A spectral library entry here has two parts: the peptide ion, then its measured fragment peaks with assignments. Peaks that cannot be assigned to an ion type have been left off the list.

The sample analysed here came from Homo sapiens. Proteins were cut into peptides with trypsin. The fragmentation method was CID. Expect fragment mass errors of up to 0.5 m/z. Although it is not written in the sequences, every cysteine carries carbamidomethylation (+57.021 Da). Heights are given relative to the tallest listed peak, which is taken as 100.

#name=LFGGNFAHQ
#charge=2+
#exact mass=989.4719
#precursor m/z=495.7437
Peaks
233.2|28 <a2>,
261.2|18 <b2>,
284.1|4 <y2>,
318.2|3 <b3>,
355.2|5 <y3>,
439.3|9 <y8^2>,
472.2|5 <b5-NH3>,
486.6|16 <p-H2O^2>,
616.3|3 <y5>,
636.4|3 <b6>,
673.3|5 <y6>,
707.5|2 <b7>,
730.4|100 <y7>,
731.3|21 <y7 13C>,
844.4|3 <b8>,
877.4|5 <y8>
Probability: 0.99